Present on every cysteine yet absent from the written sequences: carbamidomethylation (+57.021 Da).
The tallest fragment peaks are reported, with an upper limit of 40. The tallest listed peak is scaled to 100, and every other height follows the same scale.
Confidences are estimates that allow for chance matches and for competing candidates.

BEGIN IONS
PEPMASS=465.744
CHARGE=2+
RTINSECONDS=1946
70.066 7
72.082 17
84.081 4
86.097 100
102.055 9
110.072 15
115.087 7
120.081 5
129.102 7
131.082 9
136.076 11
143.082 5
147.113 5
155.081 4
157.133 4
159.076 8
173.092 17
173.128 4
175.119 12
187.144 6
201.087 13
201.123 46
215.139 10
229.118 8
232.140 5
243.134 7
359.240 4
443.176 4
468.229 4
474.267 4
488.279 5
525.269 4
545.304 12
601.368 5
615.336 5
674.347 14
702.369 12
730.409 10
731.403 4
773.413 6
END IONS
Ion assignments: y1 +K = 147.113, y5 = 615.336, y6 +S = 702.369, b2 +DI = 229.118, y1-H2O = 129.102, a2 = 201.123, int. EL-CO = 215.139, int. EL = 243.134, int. SPEE = 443.176, immonium P = 70.066, immonium K-NH3 = 84.081, immonium L/I = 86.097, immonium E = 102.055
Likeliest peptide: DISPEELK (confidence 0.90)
PTMs: none
Molecular formula: C40H67N9O16
Theoretical neutral mass: 929.4706 Da
Bonds covered: 3 of 7
Protein: Uncharacterized protein (MXAN_6698, Q1CXQ8)
Protein's organism: Myxococcus xanthus

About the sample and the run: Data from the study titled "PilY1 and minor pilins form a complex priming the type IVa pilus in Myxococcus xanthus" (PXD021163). The analysed material came from Myxococcus xanthus DK 1622. Sample conditions: strain: DK1622 derivative. Enzyme: trypsin. Analysis was carried out on Q Exactive.